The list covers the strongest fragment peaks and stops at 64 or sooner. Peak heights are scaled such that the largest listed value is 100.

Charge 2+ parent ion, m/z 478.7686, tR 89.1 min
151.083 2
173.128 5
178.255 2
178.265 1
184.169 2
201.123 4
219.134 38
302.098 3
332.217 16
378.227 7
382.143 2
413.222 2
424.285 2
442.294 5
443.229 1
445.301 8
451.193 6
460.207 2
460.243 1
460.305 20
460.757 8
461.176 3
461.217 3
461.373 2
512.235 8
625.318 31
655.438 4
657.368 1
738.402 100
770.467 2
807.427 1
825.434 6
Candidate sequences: {"DADPILISL": 0.99}
Modifications: none
Formula: C43H73N9O15
Monoisotopic mass: 955.5226 Da
Intensity explained: 75%
Bond coverage: 6 of 8
Order not shown by the fragments: D1-A2, P4-I5
Fragment annotation: 219.134 [y2]; 332.217 [y3]; 445.301 [y4]; 655.438 [y6]; 770.467 [y7]; 302.098 [b3]; 512.235 [b5]; 625.318 [b6]; 738.402 [b7]; 825.434 [b8]; 201.123 [y2-H2O]; 807.427 [b8-H2O]

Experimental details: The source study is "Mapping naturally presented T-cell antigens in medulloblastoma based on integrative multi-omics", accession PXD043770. The origin of the sample is Homo sapiens. Sample conditions: material: brain tumor tissue; clinical group: medulloblastoma; extract: HLA class I immunoprecipitation (W6/32). The workflow contained no protease digestion step. The peptide ions were fragmented by CID; the mass spectrometer was Orbitrap Fusion Lumos.